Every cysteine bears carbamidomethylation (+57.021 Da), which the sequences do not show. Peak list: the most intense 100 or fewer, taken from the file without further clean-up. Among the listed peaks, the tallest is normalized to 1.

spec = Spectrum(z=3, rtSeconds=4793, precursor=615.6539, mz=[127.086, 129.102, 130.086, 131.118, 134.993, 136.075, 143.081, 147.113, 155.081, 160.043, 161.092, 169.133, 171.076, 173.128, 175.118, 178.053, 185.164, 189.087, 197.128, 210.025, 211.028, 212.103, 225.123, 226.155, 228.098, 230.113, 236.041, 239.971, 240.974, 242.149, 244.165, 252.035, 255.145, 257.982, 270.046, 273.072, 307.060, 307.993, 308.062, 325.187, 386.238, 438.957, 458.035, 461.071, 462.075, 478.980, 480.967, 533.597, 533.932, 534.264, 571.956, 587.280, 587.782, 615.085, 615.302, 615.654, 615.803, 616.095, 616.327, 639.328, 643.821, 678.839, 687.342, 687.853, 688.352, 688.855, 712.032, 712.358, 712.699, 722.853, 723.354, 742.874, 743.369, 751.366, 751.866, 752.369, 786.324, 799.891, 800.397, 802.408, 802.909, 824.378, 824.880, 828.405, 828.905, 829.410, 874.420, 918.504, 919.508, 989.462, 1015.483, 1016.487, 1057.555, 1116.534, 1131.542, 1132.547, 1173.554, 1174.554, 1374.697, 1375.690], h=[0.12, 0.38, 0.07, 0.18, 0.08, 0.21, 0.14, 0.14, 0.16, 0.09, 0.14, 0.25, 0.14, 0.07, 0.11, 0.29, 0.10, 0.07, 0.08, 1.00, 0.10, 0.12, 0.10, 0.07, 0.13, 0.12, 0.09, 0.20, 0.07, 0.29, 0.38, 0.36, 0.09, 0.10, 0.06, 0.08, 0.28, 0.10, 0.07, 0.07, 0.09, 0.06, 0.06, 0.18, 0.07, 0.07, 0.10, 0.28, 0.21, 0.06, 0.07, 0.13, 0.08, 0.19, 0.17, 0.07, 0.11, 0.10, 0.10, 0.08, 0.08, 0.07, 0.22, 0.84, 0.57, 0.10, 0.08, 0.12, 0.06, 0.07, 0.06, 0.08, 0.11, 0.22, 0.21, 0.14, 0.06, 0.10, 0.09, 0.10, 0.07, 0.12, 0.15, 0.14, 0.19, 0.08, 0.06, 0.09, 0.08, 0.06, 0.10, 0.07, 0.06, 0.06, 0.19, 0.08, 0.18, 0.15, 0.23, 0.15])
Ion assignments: 129.102 -> y1-H2O+, 130.086 -> y1-NH3+, 136.075 -> Imm-Y, 147.113 -> y1+, 225.123 -> b2-NH3+, 226.155 -> y2-H2O+, 242.149 -> b2+, 244.165 -> y2+, 325.187 -> b3-H2O+, 386.238 -> y4+, 615.654 -> parent+++, 639.328 -> y12++, 687.853 -> y13++, 688.352 -> y13++ M+1, 688.855 -> y13++ M+2, 742.874 -> y14-H2O++, 743.369 -> y14-NH3++, 802.408 -> y15++, 802.909 -> y15++ M+1, 1057.555 -> y10+, 1374.697 -> y13+, 1375.690 -> y13+ M+1
ID: IQTQPGYAN(deam)TLRDAAPK
Confidence in the match: fairly high
Mods: deamidation on N9
Precursor mass error: -1.6 ppm
Matched intensity: 29%
Bond coverage: 7 of 16
Source protein: Solute carrier family 25 member 3 (SLC25A3, Q00325)
Protein's organism: Homo sapiens
Measured neutral mass: 1843.940 Da

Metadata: Species listed for the study: Homo sapiens and Mus musculus. Protein cleavage by trypsin. Instrument = Q Exactive.